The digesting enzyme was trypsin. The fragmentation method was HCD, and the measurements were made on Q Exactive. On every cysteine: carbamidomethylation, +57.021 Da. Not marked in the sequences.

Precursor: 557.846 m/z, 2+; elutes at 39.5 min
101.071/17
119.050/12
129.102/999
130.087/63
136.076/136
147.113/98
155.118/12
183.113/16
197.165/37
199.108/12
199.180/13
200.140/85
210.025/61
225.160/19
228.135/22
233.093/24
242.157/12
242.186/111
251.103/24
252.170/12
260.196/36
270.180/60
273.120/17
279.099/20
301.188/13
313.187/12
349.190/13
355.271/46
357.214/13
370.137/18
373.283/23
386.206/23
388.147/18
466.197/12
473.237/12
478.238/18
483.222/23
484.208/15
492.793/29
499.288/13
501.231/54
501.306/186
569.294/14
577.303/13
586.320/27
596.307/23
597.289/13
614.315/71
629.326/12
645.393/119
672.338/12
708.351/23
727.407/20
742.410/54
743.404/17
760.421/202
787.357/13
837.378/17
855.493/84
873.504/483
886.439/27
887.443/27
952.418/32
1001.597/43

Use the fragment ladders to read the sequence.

With m/z 557.846 and charge 2+, the precursor has a neutral mass of 1113.677 Da.

y series read C-terminus first; origin at water plus a proton (19.018):
y1 147.113: +128.095 = K
y2 260.196: +113.083 = L/I
y3 373.283: +113.087 = L/I
y(n) 645.393: +272.110 = a gap, not read here
y(n) 760.421: +115.028 = D
y(n) 873.504: +113.083 = L/I
y(n) 1001.597: +128.093 = K
MH+ minus the last y ion: 113.09 = L/I

From the N-terminus, the b series, with one proton (1.007) as its origin:
b2 242.186: +241.179 = perhaps K + L/I (order unknown)
b3 355.271: +113.085 = L/I
b(n) 742.410: +387.139 = a gap, not read here
b(n) 855.493: +113.083 = L/I
MH+ less water exceeds the last b ion by 241.18, corresponding to perhaps K + L/I (order unknown)

What the steps support is LKLD[272.110 Da]LLK; they leave the rest open. Read L as L or I.

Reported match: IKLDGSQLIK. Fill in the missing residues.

- GSQ: calculated 272.112, observed 272.110
Total: 1113.676 Da calculated, 1113.677 Da from the precursor.

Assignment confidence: 99%
Fragment matches: y1 (147.113) | y2 (260.196) | y3 (373.283) | y6 (645.393) | y7 (760.421) | y8 (873.504) | y9 (1001.597) | y9^2+ (501.306) | b2 (242.186) | b3 (355.271) | b7 (742.410) | b8 (855.493) | y1-18 (129.102) | y1-17 (130.087) | y9-17^2+ (492.793) | b2-17 (225.160) | int GSQ (273.120) | int KLD (357.214) | int GSQL (386.206) | int DGSQ (388.147) | Imm-Q (101.071)